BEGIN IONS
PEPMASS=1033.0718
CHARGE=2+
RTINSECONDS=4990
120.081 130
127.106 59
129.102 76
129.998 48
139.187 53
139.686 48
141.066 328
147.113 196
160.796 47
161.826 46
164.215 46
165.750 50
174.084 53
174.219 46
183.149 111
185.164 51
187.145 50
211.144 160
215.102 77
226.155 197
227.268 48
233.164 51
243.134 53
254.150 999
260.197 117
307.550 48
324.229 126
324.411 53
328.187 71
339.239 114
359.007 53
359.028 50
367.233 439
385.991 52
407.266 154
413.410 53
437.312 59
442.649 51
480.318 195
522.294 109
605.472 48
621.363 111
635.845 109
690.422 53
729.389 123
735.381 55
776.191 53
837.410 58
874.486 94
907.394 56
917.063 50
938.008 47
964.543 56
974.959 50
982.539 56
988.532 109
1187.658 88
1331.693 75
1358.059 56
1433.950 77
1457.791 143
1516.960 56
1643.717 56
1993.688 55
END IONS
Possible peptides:
1. (carb)-PLILQHENLETIVDFIK (confident)
Formula: C95H153N23O28 | Theoretical neutral mass: 2064.1255 Da | Explained intensity: 61% | Bond coverage: 14 of 16 | Protein match: TBC1 domain family member 1 (TBC1D1, Q86TI0) | Observed mass: 2064.129 Da
Annotated peaks:
| m/z | ion |
|---|---|
| 147.113 | y1+ |
| 260.197 | y2+ |
| 407.266 | y3+ |
| 522.294 | y4+ |
| 621.363 | y5+ |
| 964.543 | y8+ |
| 1457.791 | y12+ |
| 729.389 | y12++ |
| 141.066 | b1+ |
| 254.150 | b2+ |
| 367.233 | b3+ |
| 480.318 | b4+ |
| 874.486 | b7+ |
| 988.532 | b8+ |
| 1331.693 | b11+ |
| 129.102 | y1-H2O+ |
| 226.155 | a2+ |
| 339.239 | a3+ |
| 215.102 | internal-VD |
| 243.134 | internal-LE |
| 328.187 | internal-IVD |
| 120.081 | immonium F |

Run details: Origin (species): Homo sapiens. Sample conditions: clinical group: histologically normal; time: adult; material: monocytes; extract: basic reversed-phase peptide fractionation; method: basic reversed-phase fractionation, LTQ Orbitrap Elite; fraction: 03. Proteolytic enzyme: trypsin. How were the ions fragmented? By HCD.